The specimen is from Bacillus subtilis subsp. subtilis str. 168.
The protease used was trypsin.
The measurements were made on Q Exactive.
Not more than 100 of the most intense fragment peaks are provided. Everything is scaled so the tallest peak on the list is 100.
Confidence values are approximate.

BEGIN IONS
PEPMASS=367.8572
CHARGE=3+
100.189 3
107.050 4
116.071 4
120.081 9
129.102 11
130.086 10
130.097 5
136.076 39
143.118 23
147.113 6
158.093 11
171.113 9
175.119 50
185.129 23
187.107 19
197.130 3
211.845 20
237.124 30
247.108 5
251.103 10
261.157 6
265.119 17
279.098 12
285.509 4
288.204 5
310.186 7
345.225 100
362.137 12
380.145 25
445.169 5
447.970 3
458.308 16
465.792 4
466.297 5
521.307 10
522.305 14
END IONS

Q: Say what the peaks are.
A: 345.23 [y3]; 175.12 [y1]; 136.08 [immonium Y]; 237.12 [a2]; 380.15 [b3]; 143.12 [internal IG-28]; 265.12 [b2]; 458.31 [y4]; 279.10 [internal YD]; 362.14 [b3-18]; 158.09 [y1-17]; 251.10 [internal YD-28]; 171.11 [internal IG]; 247.11 [b2-18]; 288.20 [y2]

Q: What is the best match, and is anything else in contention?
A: TYDYTIGIR 99%

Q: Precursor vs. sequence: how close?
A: Since the calculated m/z is 367.8574, the error works out to -0.4 ppm.

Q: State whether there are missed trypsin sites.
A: Missed sites: 0.